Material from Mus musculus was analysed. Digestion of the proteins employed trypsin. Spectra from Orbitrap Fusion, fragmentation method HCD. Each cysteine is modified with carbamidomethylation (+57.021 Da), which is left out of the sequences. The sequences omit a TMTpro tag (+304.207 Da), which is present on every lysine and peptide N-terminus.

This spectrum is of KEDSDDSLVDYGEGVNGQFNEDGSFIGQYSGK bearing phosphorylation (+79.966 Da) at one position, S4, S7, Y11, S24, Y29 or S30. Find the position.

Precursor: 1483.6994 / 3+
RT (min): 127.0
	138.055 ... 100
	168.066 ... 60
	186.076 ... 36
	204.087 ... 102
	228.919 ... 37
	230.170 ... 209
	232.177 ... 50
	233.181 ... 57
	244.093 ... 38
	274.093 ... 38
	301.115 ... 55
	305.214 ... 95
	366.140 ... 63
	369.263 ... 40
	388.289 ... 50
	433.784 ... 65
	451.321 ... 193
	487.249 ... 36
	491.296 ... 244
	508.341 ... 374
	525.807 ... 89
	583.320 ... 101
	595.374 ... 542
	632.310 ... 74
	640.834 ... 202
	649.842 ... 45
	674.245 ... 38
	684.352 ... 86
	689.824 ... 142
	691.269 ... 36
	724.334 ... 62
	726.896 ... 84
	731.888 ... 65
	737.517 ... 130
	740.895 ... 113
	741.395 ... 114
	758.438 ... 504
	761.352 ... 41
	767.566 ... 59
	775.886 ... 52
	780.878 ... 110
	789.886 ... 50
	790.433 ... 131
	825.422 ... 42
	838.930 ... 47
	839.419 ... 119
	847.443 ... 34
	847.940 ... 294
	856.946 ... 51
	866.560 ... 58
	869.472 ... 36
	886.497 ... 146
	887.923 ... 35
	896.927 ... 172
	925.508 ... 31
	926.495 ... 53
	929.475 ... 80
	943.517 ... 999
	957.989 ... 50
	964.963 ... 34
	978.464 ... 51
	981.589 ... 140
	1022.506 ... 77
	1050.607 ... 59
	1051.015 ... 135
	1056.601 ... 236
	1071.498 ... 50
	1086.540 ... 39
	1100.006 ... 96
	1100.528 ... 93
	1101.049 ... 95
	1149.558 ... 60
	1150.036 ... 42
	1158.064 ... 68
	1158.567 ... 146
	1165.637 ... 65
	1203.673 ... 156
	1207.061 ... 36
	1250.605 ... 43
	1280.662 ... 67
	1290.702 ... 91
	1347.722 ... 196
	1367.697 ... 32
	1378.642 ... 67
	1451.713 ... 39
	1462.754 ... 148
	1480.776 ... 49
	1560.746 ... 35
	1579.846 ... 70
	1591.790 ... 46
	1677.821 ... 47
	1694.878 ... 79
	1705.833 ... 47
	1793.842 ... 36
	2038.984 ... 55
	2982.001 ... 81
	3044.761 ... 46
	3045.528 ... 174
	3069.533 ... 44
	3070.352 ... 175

With the modification on S4 there is a fit to b5^2 at 632.310, b6^2 at 689.824 and b6 at 1378.642; with it on S7 there is not. The signal assigned to b6^2 at 689.824, b9^2 at 839.419 and b10^2 at 896.927 is compatible with S4 and not with Y11. Take b10^2 at 896.927, y10 at 1347.722 and y11 at 1462.754: this evidence fits S4 and not S24. The site is S4, that is, KEDS(ph)DDSLVDYGEGVNGQFNEDGSFIGQYSGK.

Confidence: 99%
Marked peaks:
943.517	y6
595.374	y3
758.438	y4
508.341	y2
847.940	b10-98^2
491.296	b3^2
1056.601	y7
640.834	b6-98^2
1347.722	y10
451.321	y1
896.927	b10^2
1203.673	y8
1462.754	y11
886.497	y5
689.824	b6^2
981.589	b3
1051.015	b14-98^2
790.433	b9-98^2
737.517	b1
839.419	b9^2
741.395	b8-98^2 isotope
740.895	b8-98^2
780.878	b8-18^2
583.320	b5-98^2
1100.006	b14^2
305.214	cleaved tag
1290.702	y9
525.807	b4-98^2
684.352	b7-98^2
929.475	b11-98^2
1694.878	b10-98
1022.506	b13-98^2
632.310	b5^2
1579.846	b9-98
1280.662	b6-98
1378.642	b6
433.784	b2^2
1165.637	b5-98
731.888	y11^2
724.334	b7-18^2
1050.607	b4-98
866.560	b2
926.495	y6-17
978.464	b11^2
789.886	b8^2
1071.498	b13^2
957.989	b12-98^2
1480.776	b8-98
1677.821	b9
1705.833	y13
1591.790	y12
369.263	b1^2
244.093	int. NE
869.472	y5-17
887.923	b10-18^2
1560.746	b8-18
1367.697	b7-98
925.508	y6-18